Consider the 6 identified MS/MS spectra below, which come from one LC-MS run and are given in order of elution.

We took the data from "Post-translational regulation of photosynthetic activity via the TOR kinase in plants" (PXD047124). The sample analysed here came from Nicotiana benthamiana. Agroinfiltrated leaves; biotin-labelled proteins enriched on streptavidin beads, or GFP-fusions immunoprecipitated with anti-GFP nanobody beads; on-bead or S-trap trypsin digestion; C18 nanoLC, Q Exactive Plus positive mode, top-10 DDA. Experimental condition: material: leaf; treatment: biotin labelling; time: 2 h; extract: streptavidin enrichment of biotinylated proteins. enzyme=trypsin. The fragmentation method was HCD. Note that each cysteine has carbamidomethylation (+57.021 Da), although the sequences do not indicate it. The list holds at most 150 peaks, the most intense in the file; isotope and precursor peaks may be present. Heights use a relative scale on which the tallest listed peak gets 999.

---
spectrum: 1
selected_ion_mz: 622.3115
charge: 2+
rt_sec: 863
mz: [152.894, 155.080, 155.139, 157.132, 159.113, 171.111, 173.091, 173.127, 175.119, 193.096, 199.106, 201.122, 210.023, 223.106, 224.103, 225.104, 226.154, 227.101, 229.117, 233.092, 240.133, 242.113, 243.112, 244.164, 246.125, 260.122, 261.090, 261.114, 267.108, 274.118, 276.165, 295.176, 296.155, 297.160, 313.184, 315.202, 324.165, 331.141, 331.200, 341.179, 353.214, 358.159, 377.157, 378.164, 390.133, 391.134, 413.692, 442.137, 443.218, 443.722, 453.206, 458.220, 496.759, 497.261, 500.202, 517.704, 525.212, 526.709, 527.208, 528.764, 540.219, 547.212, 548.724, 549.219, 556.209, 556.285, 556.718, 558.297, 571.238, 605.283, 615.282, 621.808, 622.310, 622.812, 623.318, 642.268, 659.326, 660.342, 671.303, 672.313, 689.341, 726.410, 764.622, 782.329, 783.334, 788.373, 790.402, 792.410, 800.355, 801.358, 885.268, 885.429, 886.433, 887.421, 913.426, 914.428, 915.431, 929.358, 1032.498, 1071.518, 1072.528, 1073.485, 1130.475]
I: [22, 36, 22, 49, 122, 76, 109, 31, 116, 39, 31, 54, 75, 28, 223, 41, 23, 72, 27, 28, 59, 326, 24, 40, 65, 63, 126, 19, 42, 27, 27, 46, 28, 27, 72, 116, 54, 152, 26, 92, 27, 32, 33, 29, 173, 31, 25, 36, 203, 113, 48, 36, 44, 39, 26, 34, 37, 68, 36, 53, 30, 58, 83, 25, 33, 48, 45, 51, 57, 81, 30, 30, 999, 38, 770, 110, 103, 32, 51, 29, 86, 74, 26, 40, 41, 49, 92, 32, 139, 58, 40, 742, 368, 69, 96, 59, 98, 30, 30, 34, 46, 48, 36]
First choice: ATSVPESAGEAPK, secure
Monoisotopic mass: 1242.6092 Da
Precursor error: -0.6 ppm
Bond coverage: 7 of 12
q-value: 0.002
What each peak is: 244.164 is y2 | 315.202 is y3 | 659.326 is y7 | 788.373 is y8 | 885.429 is y9 | 443.218 is y9++ | 1071.518 is y11 | 173.091 is b2 | 260.122 is b3 | 226.154 is y2-H2O | 155.080 is b2-H2O | 242.113 is b3-H2O | 341.179 is b4-H2O | 622.310 is p++ | 443.722 is y9++ 13C | 622.812 is p++ 13C | 886.433 is y9 13C

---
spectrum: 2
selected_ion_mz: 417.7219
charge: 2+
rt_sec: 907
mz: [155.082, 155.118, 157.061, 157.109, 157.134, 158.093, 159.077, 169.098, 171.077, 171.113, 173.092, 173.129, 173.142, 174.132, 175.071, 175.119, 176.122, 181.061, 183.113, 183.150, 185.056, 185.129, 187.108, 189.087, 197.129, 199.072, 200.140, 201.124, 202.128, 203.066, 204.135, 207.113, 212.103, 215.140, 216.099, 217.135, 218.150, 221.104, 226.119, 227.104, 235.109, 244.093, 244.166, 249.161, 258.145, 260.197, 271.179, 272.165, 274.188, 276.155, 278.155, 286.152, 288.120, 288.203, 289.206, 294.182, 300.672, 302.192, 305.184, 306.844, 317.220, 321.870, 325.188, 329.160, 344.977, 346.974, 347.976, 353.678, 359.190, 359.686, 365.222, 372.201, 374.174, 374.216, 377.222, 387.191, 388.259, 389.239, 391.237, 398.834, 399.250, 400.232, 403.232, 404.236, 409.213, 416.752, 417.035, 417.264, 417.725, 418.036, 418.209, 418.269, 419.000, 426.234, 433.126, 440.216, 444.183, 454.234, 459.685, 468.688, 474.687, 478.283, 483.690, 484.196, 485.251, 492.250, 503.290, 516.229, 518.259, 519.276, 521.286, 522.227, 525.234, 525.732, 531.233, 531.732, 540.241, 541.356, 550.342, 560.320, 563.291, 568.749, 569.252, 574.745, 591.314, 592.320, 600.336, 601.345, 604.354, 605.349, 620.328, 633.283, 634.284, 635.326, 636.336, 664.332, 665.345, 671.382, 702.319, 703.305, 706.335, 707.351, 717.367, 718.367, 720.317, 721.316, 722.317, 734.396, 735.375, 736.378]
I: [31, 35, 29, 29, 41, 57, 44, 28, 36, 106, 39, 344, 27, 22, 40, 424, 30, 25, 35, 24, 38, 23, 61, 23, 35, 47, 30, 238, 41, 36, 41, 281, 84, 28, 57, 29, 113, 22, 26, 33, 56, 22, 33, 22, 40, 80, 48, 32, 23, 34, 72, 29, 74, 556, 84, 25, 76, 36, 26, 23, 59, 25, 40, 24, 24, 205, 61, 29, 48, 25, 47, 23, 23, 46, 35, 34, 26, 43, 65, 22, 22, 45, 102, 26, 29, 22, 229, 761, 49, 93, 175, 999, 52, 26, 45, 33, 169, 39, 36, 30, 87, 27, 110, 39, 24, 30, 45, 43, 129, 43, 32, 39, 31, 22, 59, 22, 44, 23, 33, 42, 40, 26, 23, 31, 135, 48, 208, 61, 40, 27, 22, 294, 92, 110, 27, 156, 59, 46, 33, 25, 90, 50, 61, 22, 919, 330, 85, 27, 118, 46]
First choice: VATADVMK, probable
Monoisotopic mass: 833.4317 Da
Precursor error: -2.9 ppm
Bond coverage: 6 of 7
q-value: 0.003
What each peak is: 278.155 is y2 | 377.222 is y3 | 492.250 is y4 | 563.291 is y5 | 664.332 is y6 | 735.375 is y7 | 171.113 is b2 | 272.165 is b3 | 717.367 is y7-H2O | 359.190 is y7-H2O++ | 325.188 is b4-H2O | 440.216 is b5-H2O | 244.166 is a3 | 409.213 is p-NH3++ | 417.725 is p++ | 718.367 is y7-H2O 13C | 736.378 is y7 13C

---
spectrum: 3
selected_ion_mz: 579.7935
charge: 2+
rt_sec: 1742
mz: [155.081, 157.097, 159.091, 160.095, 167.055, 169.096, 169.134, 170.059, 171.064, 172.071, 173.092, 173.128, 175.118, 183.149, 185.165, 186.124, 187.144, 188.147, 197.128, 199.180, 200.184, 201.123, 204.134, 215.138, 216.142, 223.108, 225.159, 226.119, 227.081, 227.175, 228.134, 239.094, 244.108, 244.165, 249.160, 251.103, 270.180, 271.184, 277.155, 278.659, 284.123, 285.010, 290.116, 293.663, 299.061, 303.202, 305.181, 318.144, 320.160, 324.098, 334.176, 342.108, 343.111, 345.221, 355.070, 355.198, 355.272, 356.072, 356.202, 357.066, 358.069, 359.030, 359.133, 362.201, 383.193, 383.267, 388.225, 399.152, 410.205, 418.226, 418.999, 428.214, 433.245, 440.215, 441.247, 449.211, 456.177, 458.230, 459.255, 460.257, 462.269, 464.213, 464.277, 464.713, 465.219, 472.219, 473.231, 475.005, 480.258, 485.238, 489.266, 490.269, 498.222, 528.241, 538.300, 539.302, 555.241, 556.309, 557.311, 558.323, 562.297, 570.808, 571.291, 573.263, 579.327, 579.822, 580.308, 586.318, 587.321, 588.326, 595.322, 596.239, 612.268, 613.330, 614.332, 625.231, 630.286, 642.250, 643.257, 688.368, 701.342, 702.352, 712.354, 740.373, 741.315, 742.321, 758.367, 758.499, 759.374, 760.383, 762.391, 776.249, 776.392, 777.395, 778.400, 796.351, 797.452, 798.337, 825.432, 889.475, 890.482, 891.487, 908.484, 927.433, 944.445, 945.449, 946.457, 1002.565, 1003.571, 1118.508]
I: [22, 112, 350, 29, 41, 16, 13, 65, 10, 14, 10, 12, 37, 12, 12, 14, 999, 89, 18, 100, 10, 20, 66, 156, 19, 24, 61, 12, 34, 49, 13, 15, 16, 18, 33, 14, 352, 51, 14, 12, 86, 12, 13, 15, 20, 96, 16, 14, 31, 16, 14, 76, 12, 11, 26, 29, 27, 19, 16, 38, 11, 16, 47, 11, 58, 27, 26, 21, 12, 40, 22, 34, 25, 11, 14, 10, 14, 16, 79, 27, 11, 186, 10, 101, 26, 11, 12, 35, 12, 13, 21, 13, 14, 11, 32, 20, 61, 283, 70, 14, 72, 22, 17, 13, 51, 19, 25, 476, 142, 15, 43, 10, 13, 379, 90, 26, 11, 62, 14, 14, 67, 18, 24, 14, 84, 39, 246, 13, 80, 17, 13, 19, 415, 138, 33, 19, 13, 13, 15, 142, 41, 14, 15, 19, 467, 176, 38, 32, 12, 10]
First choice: TIWGDPADVGK, secure
Monoisotopic mass: 1157.5717 Da
Precursor error: +0.7 ppm
Bond coverage: 8 of 10
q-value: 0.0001
What each peak is: 204.134 is y2 | 303.202 is y3 | 418.226 is y4 | 489.266 is y5 | 586.318 is y6 | 293.663 is y6++ | 701.342 is y7 | 758.367 is y8 | 944.445 is y9 | 215.138 is b2 | 573.263 is b5 | 186.124 is y2-H2O | 464.213 is y9-NH3++ | 197.128 is b2-H2O | 187.144 is a2 | 157.097 is int(VG) | 169.096 is int(PA) | 244.108 is int(WG) | 284.123 is int(DPA) | 359.133 is int(WGD) | 383.193 is int(PADV) | 399.152 is int(DPAD) | 440.215 is int(PADVG) | 472.219 is int(IWGD) | 159.091 is W immonium | 160.095 is W immonium 13C | 188.147 is a2 13C | 216.142 is b2 13C | 464.713 is y9-NH3++ 13C | 465.219 is y9-NH3++ 13C2 | 490.269 is y5 13C | 587.321 is y6 13C | 588.326 is y6 13C2 | 759.374 is y8 13C | 760.383 is y8 13C2 | 945.449 is y9 13C | 946.457 is y9 13C2

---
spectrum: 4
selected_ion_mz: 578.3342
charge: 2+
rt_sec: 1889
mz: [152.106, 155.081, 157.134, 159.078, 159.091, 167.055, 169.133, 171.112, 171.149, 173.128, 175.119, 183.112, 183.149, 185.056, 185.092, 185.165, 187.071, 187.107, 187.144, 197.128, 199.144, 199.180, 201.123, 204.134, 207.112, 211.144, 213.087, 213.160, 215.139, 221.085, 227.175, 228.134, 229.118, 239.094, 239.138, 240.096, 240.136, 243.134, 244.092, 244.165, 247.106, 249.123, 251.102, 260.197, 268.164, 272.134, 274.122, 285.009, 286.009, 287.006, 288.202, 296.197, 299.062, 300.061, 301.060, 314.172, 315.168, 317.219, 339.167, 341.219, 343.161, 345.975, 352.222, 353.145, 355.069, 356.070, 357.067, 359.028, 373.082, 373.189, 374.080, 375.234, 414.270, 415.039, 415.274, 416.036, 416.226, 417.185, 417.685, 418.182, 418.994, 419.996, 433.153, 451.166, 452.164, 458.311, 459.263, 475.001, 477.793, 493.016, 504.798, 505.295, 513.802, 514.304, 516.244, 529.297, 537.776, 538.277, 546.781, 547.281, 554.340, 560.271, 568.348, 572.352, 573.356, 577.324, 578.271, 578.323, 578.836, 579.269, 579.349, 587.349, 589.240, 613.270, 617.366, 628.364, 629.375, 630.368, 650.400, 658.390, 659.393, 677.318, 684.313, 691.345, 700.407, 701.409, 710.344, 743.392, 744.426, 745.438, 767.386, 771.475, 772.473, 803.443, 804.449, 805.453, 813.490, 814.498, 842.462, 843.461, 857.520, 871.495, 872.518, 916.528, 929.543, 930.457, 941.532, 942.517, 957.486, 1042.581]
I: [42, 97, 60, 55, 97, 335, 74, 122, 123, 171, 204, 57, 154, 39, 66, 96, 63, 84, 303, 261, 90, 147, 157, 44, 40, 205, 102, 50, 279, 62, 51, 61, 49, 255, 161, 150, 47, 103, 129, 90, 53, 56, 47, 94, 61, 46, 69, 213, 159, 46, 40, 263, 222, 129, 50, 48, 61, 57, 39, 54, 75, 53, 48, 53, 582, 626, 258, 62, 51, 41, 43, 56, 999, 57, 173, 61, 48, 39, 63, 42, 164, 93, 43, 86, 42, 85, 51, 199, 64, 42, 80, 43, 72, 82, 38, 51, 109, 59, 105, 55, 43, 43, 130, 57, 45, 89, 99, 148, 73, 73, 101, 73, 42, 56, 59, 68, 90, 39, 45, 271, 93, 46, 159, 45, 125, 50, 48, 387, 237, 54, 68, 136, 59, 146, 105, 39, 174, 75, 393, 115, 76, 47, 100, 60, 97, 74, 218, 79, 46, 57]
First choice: LTVVDVDPGLK, secure
Monoisotopic mass: 1154.6547 Da
Precursor error: -0.7 ppm
Bond coverage: 9 of 10
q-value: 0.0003
What each peak is: 260.197 is y2 | 317.219 is y3 | 414.270 is y4 | 529.297 is y5 | 628.364 is y6 | 743.392 is y7 | 842.462 is y8 | 941.532 is y9 | 1042.581 is y10 | 215.139 is b2 | 197.128 is b2-H2O | 296.197 is b3-H2O | 187.144 is a2 | 268.164 is int(PGL) | 314.172 is int(VVD) | 415.274 is y4 13C | 843.461 is y8 13C
Another precursor seems to contribute: DAGVIAGLNVAR (2+), giving 175.119 is y1 | 187.071 is b2 | 244.092 is b3 | 343.161 is b4 | 572.352 is y5 | 629.375 is y6 | 700.407 is y7 | 813.490 is y8

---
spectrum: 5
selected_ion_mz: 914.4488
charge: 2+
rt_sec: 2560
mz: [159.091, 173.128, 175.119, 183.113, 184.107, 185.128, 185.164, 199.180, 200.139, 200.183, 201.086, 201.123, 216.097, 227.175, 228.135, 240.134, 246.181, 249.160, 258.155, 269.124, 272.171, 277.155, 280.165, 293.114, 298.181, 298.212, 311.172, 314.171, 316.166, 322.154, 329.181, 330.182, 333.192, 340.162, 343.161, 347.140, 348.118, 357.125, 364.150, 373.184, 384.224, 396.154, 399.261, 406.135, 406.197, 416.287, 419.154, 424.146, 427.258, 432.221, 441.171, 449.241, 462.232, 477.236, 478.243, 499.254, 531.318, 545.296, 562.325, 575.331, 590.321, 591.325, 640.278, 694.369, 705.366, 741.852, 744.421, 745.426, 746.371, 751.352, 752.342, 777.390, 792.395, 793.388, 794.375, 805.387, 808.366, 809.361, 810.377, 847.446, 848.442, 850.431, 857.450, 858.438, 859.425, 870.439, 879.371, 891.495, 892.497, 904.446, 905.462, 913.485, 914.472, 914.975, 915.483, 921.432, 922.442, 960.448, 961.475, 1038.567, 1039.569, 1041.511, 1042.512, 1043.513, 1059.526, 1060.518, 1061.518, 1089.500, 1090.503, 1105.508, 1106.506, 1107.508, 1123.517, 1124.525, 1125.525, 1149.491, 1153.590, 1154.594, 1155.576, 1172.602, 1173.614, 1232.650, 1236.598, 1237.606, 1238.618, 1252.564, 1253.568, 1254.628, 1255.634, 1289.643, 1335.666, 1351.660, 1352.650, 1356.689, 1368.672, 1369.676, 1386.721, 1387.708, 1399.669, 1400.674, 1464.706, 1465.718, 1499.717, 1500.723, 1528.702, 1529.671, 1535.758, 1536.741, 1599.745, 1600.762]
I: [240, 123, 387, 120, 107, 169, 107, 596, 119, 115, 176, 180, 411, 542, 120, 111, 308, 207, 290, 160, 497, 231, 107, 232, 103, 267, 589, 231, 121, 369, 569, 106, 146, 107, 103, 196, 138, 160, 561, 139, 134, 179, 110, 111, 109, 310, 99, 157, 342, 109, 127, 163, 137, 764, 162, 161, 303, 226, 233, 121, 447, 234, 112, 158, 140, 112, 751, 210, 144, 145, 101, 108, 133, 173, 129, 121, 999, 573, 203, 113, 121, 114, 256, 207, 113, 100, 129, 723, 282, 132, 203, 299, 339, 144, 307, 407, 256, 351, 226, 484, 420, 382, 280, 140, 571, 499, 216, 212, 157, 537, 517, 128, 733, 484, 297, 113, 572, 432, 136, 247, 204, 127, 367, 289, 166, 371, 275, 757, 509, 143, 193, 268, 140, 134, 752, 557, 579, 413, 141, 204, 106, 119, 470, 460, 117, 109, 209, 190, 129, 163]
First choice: LSQMNTDFFGGVDAVVK, secure
Monoisotopic mass: 1826.8873 Da
Precursor error: -2.3 ppm
Bond coverage: 11 of 16
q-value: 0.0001
What each peak is: 246.181 is y2 | 416.287 is y4 | 531.318 is y5 | 744.421 is y8 | 891.495 is y9 | 1038.567 is y10 | 1153.590 is y11 | 1254.628 is y12 | 1368.672 is y13 | 1499.717 is y14 | 201.123 is b2 | 329.181 is b3 | 399.261 is y4-NH3 | 1351.660 is y13-NH3 | 741.852 is y14-NH3++ | 805.387 is y15-H2O++ | 183.113 is b2-H2O | 311.172 is b3-H2O | 173.128 is a2 | 343.161 is int(GVDA) | 347.140 is int(SQM) | 364.150 is int(TDF) | 330.182 is b3 13C | 745.426 is y8 13C | 892.497 is y9 13C | 1039.569 is y10 13C | 1154.594 is y11 13C | 1255.634 is y12 13C | 1369.676 is y13 13C | 1500.723 is y14 13C

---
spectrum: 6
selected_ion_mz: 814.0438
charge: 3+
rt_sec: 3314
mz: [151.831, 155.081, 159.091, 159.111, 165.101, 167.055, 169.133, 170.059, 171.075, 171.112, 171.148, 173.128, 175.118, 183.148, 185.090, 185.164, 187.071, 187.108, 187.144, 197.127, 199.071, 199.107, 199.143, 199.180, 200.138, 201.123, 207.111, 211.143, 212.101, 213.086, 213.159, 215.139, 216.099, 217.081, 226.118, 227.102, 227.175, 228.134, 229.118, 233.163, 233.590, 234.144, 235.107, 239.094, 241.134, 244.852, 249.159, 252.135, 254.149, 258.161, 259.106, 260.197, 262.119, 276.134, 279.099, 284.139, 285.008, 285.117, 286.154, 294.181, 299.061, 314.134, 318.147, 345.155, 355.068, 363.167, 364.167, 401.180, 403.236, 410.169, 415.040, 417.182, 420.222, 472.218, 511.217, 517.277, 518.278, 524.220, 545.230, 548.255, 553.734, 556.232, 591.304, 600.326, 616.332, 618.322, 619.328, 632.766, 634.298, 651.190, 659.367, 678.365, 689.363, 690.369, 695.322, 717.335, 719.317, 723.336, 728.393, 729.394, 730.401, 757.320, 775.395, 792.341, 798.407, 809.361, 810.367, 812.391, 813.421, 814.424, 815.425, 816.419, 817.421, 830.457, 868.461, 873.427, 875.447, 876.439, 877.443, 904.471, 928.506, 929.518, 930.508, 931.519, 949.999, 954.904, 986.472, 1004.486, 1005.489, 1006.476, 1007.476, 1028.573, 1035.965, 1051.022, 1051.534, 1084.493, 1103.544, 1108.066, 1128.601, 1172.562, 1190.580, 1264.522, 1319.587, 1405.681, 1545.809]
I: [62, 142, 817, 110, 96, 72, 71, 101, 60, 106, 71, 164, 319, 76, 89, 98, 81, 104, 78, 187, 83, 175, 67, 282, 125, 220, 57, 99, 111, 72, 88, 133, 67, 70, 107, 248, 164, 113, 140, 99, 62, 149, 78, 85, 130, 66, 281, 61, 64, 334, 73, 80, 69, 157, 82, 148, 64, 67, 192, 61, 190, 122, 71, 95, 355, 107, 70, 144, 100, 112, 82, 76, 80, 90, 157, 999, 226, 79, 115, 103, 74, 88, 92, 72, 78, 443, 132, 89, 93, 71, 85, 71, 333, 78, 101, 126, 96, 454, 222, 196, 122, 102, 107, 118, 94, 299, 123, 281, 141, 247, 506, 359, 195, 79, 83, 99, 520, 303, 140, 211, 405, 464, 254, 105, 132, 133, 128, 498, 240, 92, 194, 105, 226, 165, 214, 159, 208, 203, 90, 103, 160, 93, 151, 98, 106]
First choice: WVDFFNPESQSVEWATPWSK, secure
Monoisotopic mass: 2439.1172 Da
Precursor error: -3.1 ppm
Bond coverage: 15 of 19
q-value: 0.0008
What each peak is: 234.144 is y2 | 420.222 is y3 | 517.277 is y4 | 618.322 is y5 | 689.363 is y6 | 875.447 is y7 | 1004.486 is y8 | 1103.544 is y9 | 1190.580 is y10 | 1405.681 is y12 | 873.427 is y15++ | 286.154 is b2 | 401.180 is b3 | 548.255 is b4 | 695.322 is b5 | 809.361 is b6 | 986.472 is y8-H2O | 1172.562 is y10-H2O | 792.341 is b6-NH3 | 1319.587 is b11-H2O | 258.161 is a2 | 314.134 is int(PES) | 410.169 is int(DFF) | 472.218 is int(TPWS) | 159.091 is W immonium | 518.278 is y4 13C | 619.328 is y5 13C | 690.369 is y6 13C | 810.367 is b6 13C | 1005.489 is y8 13C